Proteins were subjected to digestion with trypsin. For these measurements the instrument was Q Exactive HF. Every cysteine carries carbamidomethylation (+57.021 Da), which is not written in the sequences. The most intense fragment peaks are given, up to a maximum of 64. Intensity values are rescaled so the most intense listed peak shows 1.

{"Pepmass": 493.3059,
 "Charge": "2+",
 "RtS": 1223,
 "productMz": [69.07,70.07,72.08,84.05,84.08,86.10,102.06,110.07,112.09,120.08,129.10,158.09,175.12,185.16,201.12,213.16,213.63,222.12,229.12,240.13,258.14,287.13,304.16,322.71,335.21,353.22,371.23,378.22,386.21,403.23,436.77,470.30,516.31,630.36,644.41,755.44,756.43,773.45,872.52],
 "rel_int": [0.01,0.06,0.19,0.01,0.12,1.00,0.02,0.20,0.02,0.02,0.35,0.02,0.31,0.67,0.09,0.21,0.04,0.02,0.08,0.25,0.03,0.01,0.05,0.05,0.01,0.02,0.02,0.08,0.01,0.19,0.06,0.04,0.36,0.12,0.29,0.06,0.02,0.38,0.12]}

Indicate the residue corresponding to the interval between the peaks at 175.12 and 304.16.
The gap is 129.04, which matches glutamate (E), residue mass 129.04.

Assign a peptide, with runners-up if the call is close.
IVEKIVER (confidence 99%)

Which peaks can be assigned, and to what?
175.12 (y1) | 304.16 (y2) | 403.23 (y3) | 516.31 (y4) | 644.41 (y5) | 322.71 (y5^2) | 773.45 (y6) | 872.52 (y7) | 436.77 (y7^2) | 213.16 (b2) | 470.30 (b4) | 158.09 (y1-NH3) | 287.13 (y2-NH3) | 386.21 (y3-NH3) | 755.44 (y6-H2O) | 378.22 (y6-H2O^2) | 185.16 (a2) | 201.12 (int(VE-CO)) | 229.12 (int(VE)) | 353.22 (int(EKI-H2O)) | 371.23 (int(EKI)) | 72.08 (imm. V) | 84.05 (imm. E-H2O) | 84.08 (imm. K-NH3) | 86.10 (imm. L/I) | 102.06 (imm. E) | 112.09 (imm. R-NH3)

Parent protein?
Vitamin B12-dependent ribonucleotide reductase (SAMN04488557_1937, A0A1I7NFM8, Hyphomicrobium facile), residues 957 to 964.